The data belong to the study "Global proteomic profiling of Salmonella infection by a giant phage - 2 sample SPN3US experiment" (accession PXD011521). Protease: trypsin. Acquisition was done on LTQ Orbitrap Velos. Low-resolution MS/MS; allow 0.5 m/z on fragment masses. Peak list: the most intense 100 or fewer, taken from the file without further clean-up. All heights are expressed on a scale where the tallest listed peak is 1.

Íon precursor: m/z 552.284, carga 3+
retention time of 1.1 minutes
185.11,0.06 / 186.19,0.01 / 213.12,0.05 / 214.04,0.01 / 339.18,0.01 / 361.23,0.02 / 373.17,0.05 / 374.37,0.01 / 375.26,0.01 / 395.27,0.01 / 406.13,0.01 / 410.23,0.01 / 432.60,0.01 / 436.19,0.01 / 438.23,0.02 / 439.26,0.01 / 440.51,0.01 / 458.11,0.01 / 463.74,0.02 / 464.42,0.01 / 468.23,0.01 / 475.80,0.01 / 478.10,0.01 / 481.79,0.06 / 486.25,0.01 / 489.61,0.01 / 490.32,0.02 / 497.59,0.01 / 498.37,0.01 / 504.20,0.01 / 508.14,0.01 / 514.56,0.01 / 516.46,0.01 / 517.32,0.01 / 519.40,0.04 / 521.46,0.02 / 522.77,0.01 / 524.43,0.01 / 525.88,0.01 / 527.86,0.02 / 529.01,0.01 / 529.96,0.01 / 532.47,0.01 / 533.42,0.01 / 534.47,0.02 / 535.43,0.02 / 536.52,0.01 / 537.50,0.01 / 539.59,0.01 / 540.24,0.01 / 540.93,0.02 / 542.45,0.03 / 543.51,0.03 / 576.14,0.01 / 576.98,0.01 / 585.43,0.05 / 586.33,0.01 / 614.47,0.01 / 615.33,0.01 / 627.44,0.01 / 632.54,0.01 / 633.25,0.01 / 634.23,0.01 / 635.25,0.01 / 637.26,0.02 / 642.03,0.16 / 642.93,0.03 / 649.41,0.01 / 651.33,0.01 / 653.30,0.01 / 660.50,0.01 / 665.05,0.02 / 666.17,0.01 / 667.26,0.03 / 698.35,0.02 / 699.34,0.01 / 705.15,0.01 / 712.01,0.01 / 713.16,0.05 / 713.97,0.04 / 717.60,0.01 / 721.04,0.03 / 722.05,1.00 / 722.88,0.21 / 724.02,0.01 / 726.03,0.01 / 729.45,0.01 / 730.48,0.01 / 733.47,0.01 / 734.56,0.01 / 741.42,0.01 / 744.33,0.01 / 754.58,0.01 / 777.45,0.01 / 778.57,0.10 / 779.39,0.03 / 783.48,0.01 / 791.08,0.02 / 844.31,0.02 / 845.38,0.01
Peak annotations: 185.11 a2 | 213.12 b2 | 373.17 b3 | 374.37 b3 M+1 | 481.79 y12^3 | 519.40 y13^3 | 521.46 y9^2 | 585.43 y10^2 | 642.03 y11^2 | 722.05 y12^2 | 778.57 y13^2
Rank 1: VLC(cam)LQDDIAEHTLK
P(correct): 99%
Not ruled out: -
Formula: C71H119N19O24S
Bond coverage: 5 of 13
Measured neutral mass: 1653.830 Da